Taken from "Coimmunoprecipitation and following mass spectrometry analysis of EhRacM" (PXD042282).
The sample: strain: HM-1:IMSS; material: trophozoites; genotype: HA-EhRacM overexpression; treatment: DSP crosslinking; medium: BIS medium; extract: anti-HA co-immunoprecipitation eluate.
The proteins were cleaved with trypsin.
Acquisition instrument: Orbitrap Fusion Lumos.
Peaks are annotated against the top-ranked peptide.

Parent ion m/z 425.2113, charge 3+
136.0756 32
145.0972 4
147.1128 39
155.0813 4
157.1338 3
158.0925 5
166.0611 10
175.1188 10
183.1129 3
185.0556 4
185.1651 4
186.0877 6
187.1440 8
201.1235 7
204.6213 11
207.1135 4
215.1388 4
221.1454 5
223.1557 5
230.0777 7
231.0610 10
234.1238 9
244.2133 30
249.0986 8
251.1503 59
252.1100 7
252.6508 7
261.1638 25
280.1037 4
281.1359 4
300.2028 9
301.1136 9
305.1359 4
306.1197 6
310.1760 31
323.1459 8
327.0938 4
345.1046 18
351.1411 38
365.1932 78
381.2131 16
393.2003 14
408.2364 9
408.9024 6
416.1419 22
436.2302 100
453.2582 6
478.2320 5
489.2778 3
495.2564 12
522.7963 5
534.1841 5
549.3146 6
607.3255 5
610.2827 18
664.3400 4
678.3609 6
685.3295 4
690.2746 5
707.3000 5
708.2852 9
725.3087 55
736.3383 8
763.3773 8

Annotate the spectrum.
immonium Y 136.08
y1 147.11
internal NA-CO 158.09
internal NA 186.09
a2 223.16
internal DN 230.08
internal DD 231.06
b2 251.15
internal HN 252.11
internal DNA 301.11
y2 310.18
internal HNA 323.15
internal DDN 345.10
b3 365.19
y3 381.21
a4 408.24
internal DDNA 416.14
b4 436.23
y4-NH3 478.23
y4 495.26
b5 549.31
y5 610.28
b6 664.34
y6-H2O 707.30
y6-NH3 708.29
y6 725.31

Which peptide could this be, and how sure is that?
#1 IHNAIDDNAYK (99%)

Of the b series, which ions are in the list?
b2, b3, b4, b5 and b6.